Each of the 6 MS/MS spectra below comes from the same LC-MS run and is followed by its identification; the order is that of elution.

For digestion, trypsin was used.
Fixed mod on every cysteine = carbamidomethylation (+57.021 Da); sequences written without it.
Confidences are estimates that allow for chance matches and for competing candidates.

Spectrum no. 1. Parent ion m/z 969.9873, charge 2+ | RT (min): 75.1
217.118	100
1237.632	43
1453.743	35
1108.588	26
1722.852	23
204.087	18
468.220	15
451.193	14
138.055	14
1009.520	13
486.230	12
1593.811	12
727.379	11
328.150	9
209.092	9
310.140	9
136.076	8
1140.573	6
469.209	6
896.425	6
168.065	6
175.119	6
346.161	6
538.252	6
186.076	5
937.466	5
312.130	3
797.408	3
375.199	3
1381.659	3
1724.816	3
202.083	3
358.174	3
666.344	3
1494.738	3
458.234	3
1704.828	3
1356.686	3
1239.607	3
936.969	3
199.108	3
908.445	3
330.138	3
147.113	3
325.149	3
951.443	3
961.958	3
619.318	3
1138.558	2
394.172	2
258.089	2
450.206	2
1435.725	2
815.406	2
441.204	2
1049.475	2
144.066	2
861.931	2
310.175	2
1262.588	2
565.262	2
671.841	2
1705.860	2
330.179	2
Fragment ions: 199.108 is y2-H2O, 202.083 is int. GGS, 217.118 is y2, 310.140 is int. PPD, 328.150 is y3-H2O, 330.138 is int. GGSQ, 330.179 is a5, 346.161 is y3, 358.174 is b5, 458.234 is a6, 468.220 is b6-H2O, 469.209 is b6-NH3, 486.230 is b6, 538.252 is int. PPDID, 666.344 is int. PPDIDK, 727.379 is y13^2, 797.408 is b16^2, 861.931 is b17^2, 908.445 is b10, 1356.686 is y12, 1381.659 is b14, 1435.725 is y13-H2O, 1453.743 is y13, 1494.738 is b15, 1593.811 is b16, 1722.852 is b17
ID: GVGGSQPPDIDKTELVEPT
Match confidence: fairly confident, 90%

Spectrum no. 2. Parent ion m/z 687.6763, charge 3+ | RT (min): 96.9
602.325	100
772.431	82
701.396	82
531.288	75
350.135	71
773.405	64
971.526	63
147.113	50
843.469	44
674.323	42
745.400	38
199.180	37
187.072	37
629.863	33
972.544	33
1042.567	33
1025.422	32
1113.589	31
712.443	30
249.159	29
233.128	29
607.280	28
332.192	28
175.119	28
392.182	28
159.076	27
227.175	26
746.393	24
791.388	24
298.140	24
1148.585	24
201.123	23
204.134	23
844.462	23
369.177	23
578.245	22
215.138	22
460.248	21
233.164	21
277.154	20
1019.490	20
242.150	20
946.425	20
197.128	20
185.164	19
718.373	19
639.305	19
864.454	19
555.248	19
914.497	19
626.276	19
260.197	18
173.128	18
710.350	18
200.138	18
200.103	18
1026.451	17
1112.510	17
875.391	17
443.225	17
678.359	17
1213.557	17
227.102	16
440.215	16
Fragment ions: 147.113 is y1, 159.076 is a2, 187.072 is b2, 200.103 is int. AQ, 227.102 is int. PE, 242.150 is int. AAV, 249.159 is int. YL-CO, 277.154 is int. YL, 298.140 is int. PEA, 332.192 is y3, 350.135 is b3, 369.177 is int. PEAA, 392.182 is int. YLD, 440.215 is int. PEAAA, 443.225 is y4-NH3, 460.248 is y4, 531.288 is y5, 578.245 is b5, 602.325 is y6, 701.396 is y7, 772.431 is y8, 843.469 is y9, 914.497 is y10, 971.526 is y11, 1042.567 is y12
ID: GEYLDPEAAAAGAAAVAAQGQK picked at isotope +2
Match confidence: confident, 99%

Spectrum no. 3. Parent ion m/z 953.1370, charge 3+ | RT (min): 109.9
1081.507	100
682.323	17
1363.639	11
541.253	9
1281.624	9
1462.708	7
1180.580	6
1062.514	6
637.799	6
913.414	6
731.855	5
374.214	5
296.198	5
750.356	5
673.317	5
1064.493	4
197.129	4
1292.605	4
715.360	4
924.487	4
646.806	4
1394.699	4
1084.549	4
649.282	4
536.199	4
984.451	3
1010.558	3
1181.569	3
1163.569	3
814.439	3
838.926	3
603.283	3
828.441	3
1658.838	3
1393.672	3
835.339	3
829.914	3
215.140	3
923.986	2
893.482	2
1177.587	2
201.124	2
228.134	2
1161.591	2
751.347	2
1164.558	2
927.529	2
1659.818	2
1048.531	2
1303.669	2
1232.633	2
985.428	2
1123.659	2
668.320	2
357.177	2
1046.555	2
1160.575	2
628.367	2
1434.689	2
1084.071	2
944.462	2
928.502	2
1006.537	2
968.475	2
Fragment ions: 197.129 is int. VP, 201.124 is int. VT, 215.140 is int. IT, 374.214 is y3, 536.199 is b5, 541.253 is y9^2, 603.283 is y5, 637.799 is b12-H2O^2, 646.806 is b12^2, 649.282 is b6, 673.317 is b13-H2O^2, 682.323 is b13^2, 731.855 is b14^2, 750.356 is y6, 829.914 is b16-H2O^2, 835.339 is b8, 838.926 is b16^2, 913.414 is y7, 984.451 is y8, 1062.514 is b10, 1064.493 is y9-NH3, 1081.507 is y9, 1163.569 is b11, 1180.580 is y10, 1281.624 is y11, 1292.605 is b12, 1363.639 is b13, 1394.699 is y12, 1462.708 is b14, 1658.838 is b16-H2O, 1659.818 is b16-NH3
ID: DAEGYLGEKVTEAVITVPAYFNDAQR picked at isotope +1
Match confidence: confident, 99%

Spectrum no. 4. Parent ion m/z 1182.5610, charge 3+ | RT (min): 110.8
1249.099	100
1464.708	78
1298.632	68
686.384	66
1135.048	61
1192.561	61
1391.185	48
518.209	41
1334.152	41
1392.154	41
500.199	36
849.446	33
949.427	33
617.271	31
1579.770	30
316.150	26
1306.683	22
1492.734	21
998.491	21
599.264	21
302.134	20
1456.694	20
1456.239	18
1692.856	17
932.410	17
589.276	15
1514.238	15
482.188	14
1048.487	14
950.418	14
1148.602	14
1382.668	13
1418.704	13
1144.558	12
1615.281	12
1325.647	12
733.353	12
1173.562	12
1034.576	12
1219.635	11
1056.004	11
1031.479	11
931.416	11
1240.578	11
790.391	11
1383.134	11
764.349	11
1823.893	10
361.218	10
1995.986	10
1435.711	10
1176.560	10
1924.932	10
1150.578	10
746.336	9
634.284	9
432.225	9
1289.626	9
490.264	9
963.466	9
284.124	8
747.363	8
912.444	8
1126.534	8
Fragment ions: 284.124 is int. VSD-H2O, 302.134 is int. VSD, 316.150 is b3, 361.218 is y3, 432.225 is int. VFNA, 490.264 is y4, 500.199 is b5-H2O, 518.209 is b5, 599.264 is b6-H2O, 617.271 is b6, 686.384 is y6, 746.336 is b7-H2O, 764.349 is b7, 790.391 is y15^2, 849.446 is y7, 912.444 is y17^2, 931.416 is b9-H2O, 932.410 is b9-NH3, 949.427 is b9, 998.491 is y19^2, 1031.479 is b10-NH3, 1034.576 is y9, 1048.487 is b10, 1056.004 is y20^2, 1126.534 is y22-NH3^2, 1135.048 is y22^2, 1144.558 is b11-NH3, 1148.602 is y10, 1176.560 is precursor-NH3^3, 1192.561 is y23^2, 1219.635 is y11, 1240.578 is y24-NH3^2, 1249.099 is y24^2, 1289.626 is y12-NH3, 1298.632 is y25^2, 1306.683 is y12, 1325.647 is y26-NH3^2, 1334.152 is y26^2, 1382.668 is y27-NH3^2, 1391.185 is y27^2, 1418.704 is y13-NH3, 1435.711 is y13, 1464.708 is y28^2, 1492.734 is y14, 1514.238 is y29^2, 1579.770 is y15, 1615.281 is y31^2, 1692.856 is y16, 1823.893 is y17, 1924.932 is y18, 1995.986 is y19
ID: SEVSDVFNAVIDGTDATMLSGESANGKYPVESVR picked at isotope +1
Match confidence: confident, 99%

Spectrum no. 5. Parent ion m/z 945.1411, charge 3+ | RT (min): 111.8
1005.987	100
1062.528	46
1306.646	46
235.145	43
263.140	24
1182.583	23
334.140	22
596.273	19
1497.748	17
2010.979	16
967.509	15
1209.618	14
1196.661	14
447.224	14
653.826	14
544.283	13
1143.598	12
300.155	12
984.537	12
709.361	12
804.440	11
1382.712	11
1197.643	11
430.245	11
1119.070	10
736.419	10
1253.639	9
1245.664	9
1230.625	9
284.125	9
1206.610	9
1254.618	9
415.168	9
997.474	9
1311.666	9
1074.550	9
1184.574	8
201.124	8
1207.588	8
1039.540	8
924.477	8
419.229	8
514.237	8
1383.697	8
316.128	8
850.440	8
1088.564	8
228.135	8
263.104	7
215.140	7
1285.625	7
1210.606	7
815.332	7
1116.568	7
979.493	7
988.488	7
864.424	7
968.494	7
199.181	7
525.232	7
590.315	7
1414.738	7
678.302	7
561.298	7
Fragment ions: 228.135 is int. IN, 235.145 is a2, 263.104 is int. FD, 263.140 is b2, 284.125 is int. PAD, 300.155 is int. DAI, 334.140 is int. FDA, 415.168 is int. PADM, 430.245 is y4, 447.224 is int. FDAI, 514.237 is int. PADMV, 525.232 is b4, 544.283 is y5, 590.315 is y10-NH3^2, 596.273 is b5, 709.361 is b6, 804.440 is y7, 864.424 is y15^2, 967.509 is y8, 997.474 is y18-NH3^2, 1005.987 is y18^2, 1062.528 is y19^2, 1119.070 is y20^2, 1196.661 is y10, 1285.625 is y23^2, 1311.666 is y11, 1382.712 is y12, 1497.748 is y13, 2010.979 is y18
ID: YVFDAIIPADMVDADTKYFINPTGR picked at isotope +1
Match confidence: confident, 99%

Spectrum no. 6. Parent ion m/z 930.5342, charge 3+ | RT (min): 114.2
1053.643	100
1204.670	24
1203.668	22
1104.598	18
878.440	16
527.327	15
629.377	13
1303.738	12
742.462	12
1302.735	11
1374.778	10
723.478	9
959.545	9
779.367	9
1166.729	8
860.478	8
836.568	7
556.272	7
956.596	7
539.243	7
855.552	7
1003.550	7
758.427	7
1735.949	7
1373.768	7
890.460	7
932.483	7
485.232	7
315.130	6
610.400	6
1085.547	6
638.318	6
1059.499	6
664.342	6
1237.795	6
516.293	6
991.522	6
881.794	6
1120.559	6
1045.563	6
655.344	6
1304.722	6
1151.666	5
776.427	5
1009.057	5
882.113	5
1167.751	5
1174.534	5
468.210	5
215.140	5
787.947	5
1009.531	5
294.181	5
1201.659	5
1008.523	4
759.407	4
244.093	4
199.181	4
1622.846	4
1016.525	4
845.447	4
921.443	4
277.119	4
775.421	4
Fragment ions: 516.293 is y4, 527.327 is y9^2, 610.400 is b6, 629.377 is y5, 723.478 is b7, 742.462 is y6, 776.427 is b15^2, 836.568 is b8, 855.552 is y7, 932.483 is y17-H2O^2, 956.596 is y8, 1053.643 is y9, 1151.666 is b11, 1166.729 is y10, 1622.846 is b16, 1735.949 is b17
ID: TGKPLLIIAEDVDGEALPTLILNNIR picked at isotope +1
Match confidence: fairly confident, 90%